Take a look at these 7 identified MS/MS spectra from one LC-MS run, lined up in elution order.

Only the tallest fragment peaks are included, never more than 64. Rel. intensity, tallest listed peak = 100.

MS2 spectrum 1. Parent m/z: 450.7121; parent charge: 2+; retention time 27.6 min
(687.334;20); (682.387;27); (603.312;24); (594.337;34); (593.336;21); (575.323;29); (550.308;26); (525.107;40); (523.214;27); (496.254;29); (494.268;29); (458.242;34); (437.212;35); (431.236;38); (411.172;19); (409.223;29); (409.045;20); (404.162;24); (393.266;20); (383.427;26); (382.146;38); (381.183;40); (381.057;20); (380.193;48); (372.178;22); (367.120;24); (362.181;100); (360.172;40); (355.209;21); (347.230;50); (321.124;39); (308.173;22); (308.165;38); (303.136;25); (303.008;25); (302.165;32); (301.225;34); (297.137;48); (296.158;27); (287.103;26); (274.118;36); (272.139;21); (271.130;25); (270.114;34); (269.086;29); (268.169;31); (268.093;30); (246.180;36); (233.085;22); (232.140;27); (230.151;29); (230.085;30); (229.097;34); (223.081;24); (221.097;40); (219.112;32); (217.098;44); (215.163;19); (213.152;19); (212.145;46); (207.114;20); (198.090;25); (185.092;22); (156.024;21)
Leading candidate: DGAYM(+15.99)TKV
Estimated confidence: highly likely
Competing matches: nothing close
Formula: C38H61N9O14S | Share of listed intensity explained: 6% | Bond coverage: 3 of 7 | Observed mass: 899.410 Da
Peak annotations:
(687.334;20) [unassigned]; (682.387;27) [unassigned]; (603.312;24) [unassigned]; (594.337;34) [unassigned]; (593.336;21) [unassigned]; (575.323;29) [unassigned]; (550.308;26) [unassigned]; (525.107;40) [unassigned]; (523.214;27) [unassigned]; (496.254;29) [unassigned]; (494.268;29) [y4]; (458.242;34) [unassigned]; (437.212;35) [unassigned]; (431.236;38) [unassigned]; (411.172;19) [unassigned]; (409.223;29) [unassigned]; (409.045;20) [unassigned]; (404.162;24) [unassigned]; (393.266;20) [unassigned]; (383.427;26) [unassigned]; (382.146;38) [unassigned]; (381.183;40) [unassigned]; (381.057;20) [unassigned]; (380.193;48) [unassigned]; (372.178;22) [unassigned]; (367.120;24) [unassigned]; (362.181;100) [unassigned]; (360.172;40) [unassigned]; (355.209;21) [unassigned]; (347.230;50) [y3]; (321.124;39) [unassigned]; (308.173;22) [unassigned]; (308.165;38) [unassigned]; (303.136;25) [unassigned]; (303.008;25) [unassigned]; (302.165;32) [unassigned]; (301.225;34) [unassigned]; (297.137;48) [unassigned]; (296.158;27) [unassigned]; (287.103;26) [unassigned]; (274.118;36) [unassigned]; (272.139;21) [unassigned]; (271.130;25) [unassigned]; (270.114;34) [unassigned]; (269.086;29) [unassigned]; (268.169;31) [unassigned]; (268.093;30) [unassigned]; (246.180;36) [y2]; (233.085;22) [unassigned]; (232.140;27) [unassigned]; (230.151;29) [unassigned]; (230.085;30) [unassigned]; (229.097;34) [unassigned]; (223.081;24) [unassigned]; (221.097;40) [unassigned]; (219.112;32) [unassigned]; (217.098;44) [unassigned]; (215.163;19) [unassigned]; (213.152;19) [unassigned]; (212.145;46) [unassigned]; (207.114;20) [unassigned]; (198.090;25) [unassigned]; (185.092;22) [unassigned]; (156.024;21) [unassigned]

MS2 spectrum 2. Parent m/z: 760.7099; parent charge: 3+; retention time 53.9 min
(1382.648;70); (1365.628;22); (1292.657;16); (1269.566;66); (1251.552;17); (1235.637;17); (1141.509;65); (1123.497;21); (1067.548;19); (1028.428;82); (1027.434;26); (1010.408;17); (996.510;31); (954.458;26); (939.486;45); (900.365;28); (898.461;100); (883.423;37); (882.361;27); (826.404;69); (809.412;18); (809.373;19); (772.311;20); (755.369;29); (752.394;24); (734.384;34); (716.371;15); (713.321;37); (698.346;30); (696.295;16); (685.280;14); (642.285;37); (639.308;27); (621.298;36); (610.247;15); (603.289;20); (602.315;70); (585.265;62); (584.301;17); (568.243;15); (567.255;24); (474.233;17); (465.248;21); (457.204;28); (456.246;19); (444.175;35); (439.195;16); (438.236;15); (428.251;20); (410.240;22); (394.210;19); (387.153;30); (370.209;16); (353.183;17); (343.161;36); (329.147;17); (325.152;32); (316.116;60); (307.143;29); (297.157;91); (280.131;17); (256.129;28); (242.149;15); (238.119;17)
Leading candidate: DAEAGPSGSQQLQIPAQPASSLGA
Estimated confidence: highly likely
Competing matches: nothing close
Formula: C95H154N28O37 | Share of listed intensity explained: 58% | Bond coverage: 11 of 23 | Observed mass: 2279.108 Da
Peak annotations:
(1382.648;70) [b14]; (1365.628;22) [b14-NH3]; (1292.657;16) [unassigned]; (1269.566;66) [b13]; (1251.552;17) [b13-H2O]; (1235.637;17) [unassigned]; (1141.509;65) [b12]; (1123.497;21) [b12-H2O]; (1067.548;19) [unassigned]; (1028.428;82) [b11]; (1027.434;26) [unassigned]; (1010.408;17) [b11-H2O]; (996.510;31) [unassigned]; (954.458;26) [unassigned]; (939.486;45) [unassigned]; (900.365;28) [b10]; (898.461;100) [y10]; (883.423;37) [unassigned]; (882.361;27) [b10-H2O]; (826.404;69) [unassigned]; (809.412;18) [unassigned]; (809.373;19) [unassigned]; (772.311;20) [b9]; (755.369;29) [unassigned]; (752.394;24) [unassigned]; (734.384;34) [unassigned]; (716.371;15) [unassigned]; (713.321;37) [unassigned]; (698.346;30) [unassigned]; (696.295;16) [unassigned]; (685.280;14) [b8]; (642.285;37) [unassigned]; (639.308;27) [unassigned]; (621.298;36) [unassigned]; (610.247;15) [b7-H2O]; (603.289;20) [unassigned]; (602.315;70) [y7]; (585.265;62) [internal-PSGSQQ]; (584.301;17) [y7-H2O]; (568.243;15) [unassigned]; (567.255;24) [unassigned]; (474.233;17) [unassigned]; (465.248;21) [internal-PAQPA]; (457.204;28) [internal-PSGSQ]; (456.246;19) [internal-PASSL]; (444.175;35) [b5]; (439.195;16) [unassigned]; (438.236;15) [unassigned]; (428.251;20) [unassigned]; (410.240;22) [internal-QIPA]; (394.210;19) [internal-PAQP]; (387.153;30) [b4]; (370.209;16) [internal-QQL]; (353.183;17) [unassigned]; (343.161;36) [internal-PASS]; (329.147;17) [internal-AEAG]; (325.152;32) [unassigned]; (316.116;60) [b3]; (307.143;29) [unassigned]; (297.157;91) [internal-PAQ]; (280.131;17) [unassigned]; (256.129;28) [internal-PAS]; (242.149;15) [y3-H2O]; (238.119;17) [internal-PAS-H2O]

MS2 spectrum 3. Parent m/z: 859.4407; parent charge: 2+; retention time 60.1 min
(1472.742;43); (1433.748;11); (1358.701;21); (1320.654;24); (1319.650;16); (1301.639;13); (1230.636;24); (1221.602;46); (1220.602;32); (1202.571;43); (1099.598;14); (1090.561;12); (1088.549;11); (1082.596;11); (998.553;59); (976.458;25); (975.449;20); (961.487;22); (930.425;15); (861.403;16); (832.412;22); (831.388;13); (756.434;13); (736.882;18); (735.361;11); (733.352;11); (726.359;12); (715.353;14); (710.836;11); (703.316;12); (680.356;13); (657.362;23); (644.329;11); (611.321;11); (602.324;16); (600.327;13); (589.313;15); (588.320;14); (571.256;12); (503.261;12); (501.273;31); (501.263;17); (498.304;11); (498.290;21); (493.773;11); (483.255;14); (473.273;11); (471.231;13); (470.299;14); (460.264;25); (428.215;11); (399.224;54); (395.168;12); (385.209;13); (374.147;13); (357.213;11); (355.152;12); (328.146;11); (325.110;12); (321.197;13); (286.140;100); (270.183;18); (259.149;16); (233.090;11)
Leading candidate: DGLLVGSEKVTMQNLN
Estimated confidence: almost certain
Competing matches: nothing close
Formula: C72H124N20O26S | Share of listed intensity explained: 48% | Bond coverage: 8 of 15 | Observed mass: 1716.867 Da
Peak annotations:
(1472.742;43) [b14]; (1433.748;11) [unassigned]; (1358.701;21) [b13]; (1320.654;24) [y12 isotope]; (1319.650;16) [y12]; (1301.639;13) [y12-H2O]; (1230.636;24) [b12]; (1221.602;46) [y11 isotope]; (1220.602;32) [y11]; (1202.571;43) [y11-H2O]; (1099.598;14) [b11]; (1090.561;12) [unassigned]; (1088.549;11) [unassigned]; (1082.596;11) [unassigned]; (998.553;59) [b10]; (976.458;25) [unassigned]; (975.449;20) [unassigned]; (961.487;22) [unassigned]; (930.425;15) [unassigned]; (861.403;16) [unassigned]; (832.412;22) [unassigned]; (831.388;13) [unassigned]; (756.434;13) [unassigned]; (736.882;18) [b14^2]; (735.361;11) [unassigned]; (733.352;11) [unassigned]; (726.359;12) [unassigned]; (715.353;14) [unassigned]; (710.836;11) [unassigned]; (703.316;12) [y6-NH3]; (680.356;13) [unassigned]; (657.362;23) [unassigned]; (644.329;11) [unassigned]; (611.321;11) [unassigned]; (602.324;16) [unassigned]; (600.327;13) [unassigned]; (589.313;15) [unassigned]; (588.320;14) [unassigned]; (571.256;12) [unassigned]; (503.261;12) [unassigned]; (501.273;31) [unassigned]; (501.263;17) [unassigned]; (498.304;11) [unassigned]; (498.290;21) [b5]; (493.773;11) [unassigned]; (483.255;14) [unassigned]; (473.273;11) [unassigned]; (471.231;13) [unassigned]; (470.299;14) [a5]; (460.264;25) [unassigned]; (428.215;11) [unassigned]; (399.224;54) [b4]; (395.168;12) [unassigned]; (385.209;13) [unassigned]; (374.147;13) [internal-MQN]; (357.213;11) [internal-EKV]; (355.152;12) [unassigned]; (328.146;11) [unassigned]; (325.110;12) [unassigned]; (321.197;13) [unassigned]; (286.140;100) [b3]; (270.183;18) [internal-LVG]; (259.149;16) [unassigned]; (233.090;11) [unassigned]

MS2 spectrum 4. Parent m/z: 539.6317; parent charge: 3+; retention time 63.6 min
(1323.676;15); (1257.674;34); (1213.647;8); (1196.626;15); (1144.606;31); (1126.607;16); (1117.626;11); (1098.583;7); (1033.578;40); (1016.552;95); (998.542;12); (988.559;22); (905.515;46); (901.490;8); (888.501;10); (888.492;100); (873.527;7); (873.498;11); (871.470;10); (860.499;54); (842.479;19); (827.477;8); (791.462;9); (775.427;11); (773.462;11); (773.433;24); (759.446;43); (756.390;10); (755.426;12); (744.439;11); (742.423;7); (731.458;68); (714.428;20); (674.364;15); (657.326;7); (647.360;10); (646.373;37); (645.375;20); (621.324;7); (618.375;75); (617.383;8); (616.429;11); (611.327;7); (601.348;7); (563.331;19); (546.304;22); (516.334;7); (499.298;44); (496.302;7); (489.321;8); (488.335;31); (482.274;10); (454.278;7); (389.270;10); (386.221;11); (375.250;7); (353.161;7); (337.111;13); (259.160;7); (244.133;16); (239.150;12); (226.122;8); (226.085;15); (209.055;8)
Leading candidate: DWKARSLNFRIPN
Estimated confidence: highly likely
Competing matches: nothing close
Formula: C73H113N23O19 | Share of listed intensity explained: 8% | Bond coverage: 3 of 12 | Observed mass: 1615.873 Da
Peak annotations:
(1323.676;15) [unassigned]; (1257.674;34) [unassigned]; (1213.647;8) [unassigned]; (1196.626;15) [unassigned]; (1144.606;31) [unassigned]; (1126.607;16) [unassigned]; (1117.626;11) [unassigned]; (1098.583;7) [unassigned]; (1033.578;40) [unassigned]; (1016.552;95) [unassigned]; (998.542;12) [unassigned]; (988.559;22) [unassigned]; (905.515;46) [unassigned]; (901.490;8) [unassigned]; (888.501;10) [unassigned]; (888.492;100) [unassigned]; (873.527;7) [unassigned]; (873.498;11) [y7]; (871.470;10) [unassigned]; (860.499;54) [unassigned]; (842.479;19) [unassigned]; (827.477;8) [unassigned]; (791.462;9) [unassigned]; (775.427;11) [unassigned]; (773.462;11) [unassigned]; (773.433;24) [unassigned]; (759.446;43) [unassigned]; (756.390;10) [unassigned]; (755.426;12) [unassigned]; (744.439;11) [unassigned]; (742.423;7) [y12-H2O^2]; (731.458;68) [unassigned]; (714.428;20) [unassigned]; (674.364;15) [unassigned]; (657.326;7) [unassigned]; (647.360;10) [unassigned]; (646.373;37) [y5]; (645.375;20) [unassigned]; (621.324;7) [unassigned]; (618.375;75) [unassigned]; (617.383;8) [unassigned]; (616.429;11) [unassigned]; (611.327;7) [unassigned]; (601.348;7) [unassigned]; (563.331;19) [unassigned]; (546.304;22) [unassigned]; (516.334;7) [unassigned]; (499.298;44) [y4]; (496.302;7) [unassigned]; (489.321;8) [unassigned]; (488.335;31) [unassigned]; (482.274;10) [y4-NH3]; (454.278;7) [unassigned]; (389.270;10) [unassigned]; (386.221;11) [unassigned]; (375.250;7) [unassigned]; (353.161;7) [unassigned]; (337.111;13) [unassigned]; (259.160;7) [unassigned]; (244.133;16) [unassigned]; (239.150;12) [unassigned]; (226.122;8) [unassigned]; (226.085;15) [unassigned]; (209.055;8) [unassigned]

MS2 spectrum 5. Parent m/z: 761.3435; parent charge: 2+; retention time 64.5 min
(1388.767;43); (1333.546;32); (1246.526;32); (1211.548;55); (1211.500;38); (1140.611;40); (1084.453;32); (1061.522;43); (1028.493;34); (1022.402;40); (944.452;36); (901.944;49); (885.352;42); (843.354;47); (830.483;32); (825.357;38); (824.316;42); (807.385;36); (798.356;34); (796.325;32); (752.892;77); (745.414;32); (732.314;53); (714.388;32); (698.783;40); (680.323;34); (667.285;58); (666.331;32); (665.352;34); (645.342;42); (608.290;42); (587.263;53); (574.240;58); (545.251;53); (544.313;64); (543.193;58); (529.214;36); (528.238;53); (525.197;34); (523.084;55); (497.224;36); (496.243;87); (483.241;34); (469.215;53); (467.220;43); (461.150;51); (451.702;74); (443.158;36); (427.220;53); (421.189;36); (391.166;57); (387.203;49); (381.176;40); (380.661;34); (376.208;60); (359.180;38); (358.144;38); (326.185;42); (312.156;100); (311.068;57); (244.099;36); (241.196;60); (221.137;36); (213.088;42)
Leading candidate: DPVC[+45.9877]LAKM[+15.9949]YYSAV
Estimated confidence: highly likely
Competing matches: nothing close
Observed mass: 1520.672 Da
Peak annotations:
(1388.767;43) [unassigned]; (1333.546;32) [b11]; (1246.526;32) [b10]; (1211.548;55) [unassigned]; (1211.500;38) [unassigned]; (1140.611;40) [unassigned]; (1084.453;32) [unassigned]; (1061.522;43) [y9]; (1028.493;34) [unassigned]; (1022.402;40) [unassigned]; (944.452;36) [unassigned]; (901.944;49) [unassigned]; (885.352;42) [unassigned]; (843.354;47) [unassigned]; (830.483;32) [unassigned]; (825.357;38) [unassigned]; (824.316;42) [unassigned]; (807.385;36) [unassigned]; (798.356;34) [unassigned]; (796.325;32) [unassigned]; (752.892;77) [unassigned]; (745.414;32) [unassigned]; (732.314;53) [unassigned]; (714.388;32) [unassigned]; (698.783;40) [unassigned]; (680.323;34) [unassigned]; (667.285;58) [b11^2]; (666.331;32) [unassigned]; (665.352;34) [unassigned]; (645.342;42) [unassigned]; (608.290;42) [unassigned]; (587.263;53) [unassigned]; (574.240;58) [b5]; (545.251;53) [unassigned]; (544.313;64) [unassigned]; (543.193;58) [unassigned]; (529.214;36) [unassigned]; (528.238;53) [unassigned]; (525.197;34) [unassigned]; (523.084;55) [unassigned]; (497.224;36) [unassigned]; (496.243;87) [unassigned]; (483.241;34) [unassigned]; (469.215;53) [unassigned]; (467.220;43) [unassigned]; (461.150;51) [b4]; (451.702;74) [b8-H2O^2]; (443.158;36) [unassigned]; (427.220;53) [unassigned]; (421.189;36) [unassigned]; (391.166;57) [unassigned]; (387.203;49) [unassigned]; (381.176;40) [unassigned]; (380.661;34) [unassigned]; (376.208;60) [unassigned]; (359.180;38) [unassigned]; (358.144;38) [unassigned]; (326.185;42) [unassigned]; (312.156;100) [b3]; (311.068;57) [unassigned]; (244.099;36) [unassigned]; (241.196;60) [unassigned]; (221.137;36) [unassigned]; (213.088;42) [b2]

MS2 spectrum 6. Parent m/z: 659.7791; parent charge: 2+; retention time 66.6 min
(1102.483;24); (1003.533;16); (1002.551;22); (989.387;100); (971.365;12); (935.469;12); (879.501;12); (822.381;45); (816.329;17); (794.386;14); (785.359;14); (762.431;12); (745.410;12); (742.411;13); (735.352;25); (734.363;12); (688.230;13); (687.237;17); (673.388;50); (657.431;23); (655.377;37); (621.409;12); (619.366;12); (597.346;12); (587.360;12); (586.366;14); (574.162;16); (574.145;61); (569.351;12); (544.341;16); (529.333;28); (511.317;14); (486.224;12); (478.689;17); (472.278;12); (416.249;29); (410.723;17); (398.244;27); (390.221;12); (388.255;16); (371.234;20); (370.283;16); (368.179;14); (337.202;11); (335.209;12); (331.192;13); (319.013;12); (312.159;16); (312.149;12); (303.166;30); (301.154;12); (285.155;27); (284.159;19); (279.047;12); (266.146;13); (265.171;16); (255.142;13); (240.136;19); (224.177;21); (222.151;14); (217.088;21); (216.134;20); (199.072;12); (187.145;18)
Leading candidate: DTISSKLKEC[+45.9877]C[+45.9877]
Estimated confidence: highly likely
Competing matches: nothing close
Observed mass: 1317.544 Da
Peak annotations:
(1102.483;24) [y9]; (1003.533;16) [unassigned]; (1002.551;22) [b9]; (989.387;100) [y8]; (971.365;12) [unassigned]; (935.469;12) [unassigned]; (879.501;12) [unassigned]; (822.381;45) [unassigned]; (816.329;17) [unassigned]; (794.386;14) [unassigned]; (785.359;14) [unassigned]; (762.431;12) [unassigned]; (745.410;12) [b7]; (742.411;13) [unassigned]; (735.352;25) [unassigned]; (734.363;12) [unassigned]; (688.230;13) [unassigned]; (687.237;17) [y5]; (673.388;50) [unassigned]; (657.431;23) [unassigned]; (655.377;37) [unassigned]; (621.409;12) [unassigned]; (619.366;12) [unassigned]; (597.346;12) [unassigned]; (587.360;12) [unassigned]; (586.366;14) [unassigned]; (574.162;16) [unassigned]; (574.145;61) [y4]; (569.351;12) [unassigned]; (544.341;16) [unassigned]; (529.333;28) [unassigned]; (511.317;14) [unassigned]; (486.224;12) [b5-H2O]; (478.689;17) [unassigned]; (472.278;12) [unassigned]; (416.249;29) [internal-ISSK]; (410.723;17) [unassigned]; (398.244;27) [unassigned]; (390.221;12) [unassigned]; (388.255;16) [unassigned]; (371.234;20) [unassigned]; (370.283;16) [internal-KLK]; (368.179;14) [unassigned]; (337.202;11) [unassigned]; (335.209;12) [unassigned]; (331.192;13) [unassigned]; (319.013;12) [unassigned]; (312.159;16) [b3-H2O]; (312.149;12) [unassigned]; (303.166;30) [internal-SSK]; (301.154;12) [unassigned]; (285.155;27) [internal-SSK-H2O]; (284.159;19) [unassigned]; (279.047;12) [unassigned]; (266.146;13) [unassigned]; (265.171;16) [unassigned]; (255.142;13) [unassigned]; (240.136;19) [unassigned]; (224.177;21) [unassigned]; (222.151;14) [unassigned]; (217.088;21) [unassigned]; (216.134;20) [unassigned]; (199.072;12) [b2-H2O]; (187.145;18) [unassigned]

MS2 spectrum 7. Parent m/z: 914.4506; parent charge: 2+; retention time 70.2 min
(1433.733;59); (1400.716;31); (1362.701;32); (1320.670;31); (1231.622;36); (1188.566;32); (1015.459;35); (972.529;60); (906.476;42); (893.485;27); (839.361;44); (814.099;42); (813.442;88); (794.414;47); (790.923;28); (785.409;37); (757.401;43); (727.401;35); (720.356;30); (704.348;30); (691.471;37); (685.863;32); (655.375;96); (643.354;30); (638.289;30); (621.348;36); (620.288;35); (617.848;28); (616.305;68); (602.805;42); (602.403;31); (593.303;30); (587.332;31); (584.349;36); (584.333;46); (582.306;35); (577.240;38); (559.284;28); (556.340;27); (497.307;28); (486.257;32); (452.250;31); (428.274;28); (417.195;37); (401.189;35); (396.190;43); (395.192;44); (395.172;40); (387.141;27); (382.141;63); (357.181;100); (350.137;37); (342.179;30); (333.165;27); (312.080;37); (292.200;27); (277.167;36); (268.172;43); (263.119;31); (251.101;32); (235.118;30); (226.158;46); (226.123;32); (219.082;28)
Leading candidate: DIQKVAGTWYSLAM(+15.99)AAS
Estimated confidence: highly likely
Competing matches: nothing close
Formula: C81H126N20O26S | Share of listed intensity explained: 24% | Bond coverage: 6 of 16 | Observed mass: 1826.887 Da
Peak annotations:
(1433.733;59) [b13]; (1400.716;31) [unassigned]; (1362.701;32) [b12]; (1320.670;31) [unassigned]; (1231.622;36) [b11-H2O]; (1188.566;32) [unassigned]; (1015.459;35) [y9]; (972.529;60) [unassigned]; (906.476;42) [unassigned]; (893.485;27) [unassigned]; (839.361;44) [unassigned]; (814.099;42) [unassigned]; (813.442;88) [b8]; (794.414;47) [unassigned]; (790.923;28) [unassigned]; (785.409;37) [unassigned]; (757.401;43) [unassigned]; (727.401;35) [unassigned]; (720.356;30) [unassigned]; (704.348;30) [unassigned]; (691.471;37) [unassigned]; (685.863;32) [unassigned]; (655.375;96) [b6]; (643.354;30) [unassigned]; (638.289;30) [unassigned]; (621.348;36) [unassigned]; (620.288;35) [unassigned]; (617.848;28) [unassigned]; (616.305;68) [b11-H2O^2]; (602.805;42) [unassigned]; (602.403;31) [unassigned]; (593.303;30) [unassigned]; (587.332;31) [unassigned]; (584.349;36) [unassigned]; (584.333;46) [b5]; (582.306;35) [unassigned]; (577.240;38) [unassigned]; (559.284;28) [unassigned]; (556.340;27) [a5]; (497.307;28) [unassigned]; (486.257;32) [unassigned]; (452.250;31) [unassigned]; (428.274;28) [unassigned]; (417.195;37) [unassigned]; (401.189;35) [unassigned]; (396.190;43) [unassigned]; (395.192;44) [unassigned]; (395.172;40) [unassigned]; (387.141;27) [unassigned]; (382.141;63) [unassigned]; (357.181;100) [b3]; (350.137;37) [unassigned]; (342.179;30) [unassigned]; (333.165;27) [unassigned]; (312.080;37) [unassigned]; (292.200;27) [unassigned]; (277.167;36) [unassigned]; (268.172;43) [unassigned]; (263.119;31) [unassigned]; (251.101;32) [unassigned]; (235.118;30) [unassigned]; (226.158;46) [unassigned]; (226.123;32) [unassigned]; (219.082;28) [unassigned]

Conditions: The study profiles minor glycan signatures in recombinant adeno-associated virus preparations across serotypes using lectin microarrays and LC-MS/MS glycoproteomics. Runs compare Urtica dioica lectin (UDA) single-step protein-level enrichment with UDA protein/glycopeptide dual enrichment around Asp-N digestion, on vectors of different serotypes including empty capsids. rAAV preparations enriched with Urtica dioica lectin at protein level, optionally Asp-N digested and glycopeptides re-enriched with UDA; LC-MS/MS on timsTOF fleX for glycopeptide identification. Recorded for this sample: organism: adeno-associated virus (recombinant vector); strain: AAV serotype 5; material: purified recombinant AAV vector preparation. The peptides result from digestion with Asp-N. Measurements were performed with timsTOF fleX MALDI-2 as the instrument.